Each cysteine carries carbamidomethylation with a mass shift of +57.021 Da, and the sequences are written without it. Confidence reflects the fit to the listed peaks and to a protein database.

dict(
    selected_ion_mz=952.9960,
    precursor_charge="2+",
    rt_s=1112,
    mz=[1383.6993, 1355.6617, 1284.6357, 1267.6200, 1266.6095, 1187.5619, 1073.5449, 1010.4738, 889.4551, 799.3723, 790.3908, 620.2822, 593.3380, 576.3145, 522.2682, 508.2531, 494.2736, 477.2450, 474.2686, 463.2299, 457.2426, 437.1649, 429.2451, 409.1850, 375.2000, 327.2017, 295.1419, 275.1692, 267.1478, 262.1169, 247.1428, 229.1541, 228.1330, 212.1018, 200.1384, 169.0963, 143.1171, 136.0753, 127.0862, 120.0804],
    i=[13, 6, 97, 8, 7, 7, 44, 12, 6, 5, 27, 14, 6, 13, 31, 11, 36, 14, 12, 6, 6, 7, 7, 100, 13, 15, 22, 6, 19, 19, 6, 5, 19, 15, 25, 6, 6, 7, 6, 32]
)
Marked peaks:
| m/z | ion |
|---|---|
| 275.1692 | y2 |
| 620.2822 | y5 |
| 790.3908 | y7 |
| 889.4551 | y8 |
| 1073.5449 | y10 |
| 1284.6357 | y12 |
| 1383.6993 | y13 |
| 295.1419 | b2 |
| 409.1850 | b3 |
| 522.2682 | b4 |
| 1267.6200 | y12-NH3 |
| 267.1478 | a2 |
| 494.2736 | a4 |
| 200.1384 | NI-CO internal |
| 212.1018 | PN internal |
| 228.1330 | NI internal |
| 262.1169 | FN internal |
| 327.2017 | NIV internal |
| 375.2000 | FNI internal |
| 474.2686 | FNIV internal |
| 120.0804 | imm. F |
First choice: FFNIVPNPSVGLTEDQK, probability 0.90
Explained intensity: 80%
Bonds covered: 9 of 16
From protein: Isobutyryl-CoA dehydrogenase, mitochondrial (acad8, Q54IM8)
Species: Dictyostelium discoideum
Neutral mass: 1903.977 Da
Specificity: one end was not made by the enzyme

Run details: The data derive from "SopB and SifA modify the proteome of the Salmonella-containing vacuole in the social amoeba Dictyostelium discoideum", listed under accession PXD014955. Species listed for the study: Dictyostelium discoideum and Salmonella enterica subsp. enterica serovar Typhimurium str. 14028S. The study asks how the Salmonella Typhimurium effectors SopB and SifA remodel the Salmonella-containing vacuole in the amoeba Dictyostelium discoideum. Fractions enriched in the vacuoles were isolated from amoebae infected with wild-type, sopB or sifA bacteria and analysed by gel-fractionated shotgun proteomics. Sample details: fraction: gel slice 6. Proteins were digested with trypsin. Instrument = Q Exactive; fragmentation = HCD.